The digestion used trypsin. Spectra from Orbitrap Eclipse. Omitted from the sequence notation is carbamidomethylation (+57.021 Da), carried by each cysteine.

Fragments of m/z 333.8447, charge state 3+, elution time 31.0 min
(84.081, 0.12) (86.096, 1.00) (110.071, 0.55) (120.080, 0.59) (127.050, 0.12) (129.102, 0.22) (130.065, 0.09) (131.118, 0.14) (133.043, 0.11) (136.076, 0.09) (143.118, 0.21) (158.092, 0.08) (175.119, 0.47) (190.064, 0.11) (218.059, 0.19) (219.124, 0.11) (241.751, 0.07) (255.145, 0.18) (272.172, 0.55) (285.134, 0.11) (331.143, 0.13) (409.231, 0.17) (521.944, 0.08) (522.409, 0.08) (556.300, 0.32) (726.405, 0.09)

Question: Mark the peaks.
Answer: [(175.119, "y1 +R"), (272.172, "y2 +P"), (409.231, "y3 +H"), (556.300, "y4 +F"), (726.405, "y6 +GL"), (331.143, "b3 +LCG"), (158.092, "y1-17"), (255.145, "y2-17"), (190.064, "internal CG-28"), (218.059, "internal CG"), (285.134, "internal FH"), (86.096, "Imm-L/I"), (110.071, "Imm-H"), (120.080, "Imm-F"), (133.043, "Imm-C(cam)")]

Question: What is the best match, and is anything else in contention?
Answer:
1. LCGLFHPR (99%)

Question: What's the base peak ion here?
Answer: Assignment for m/z 86.096: Imm-L/I, i.e. the immonium ion of leucine or isoleucine.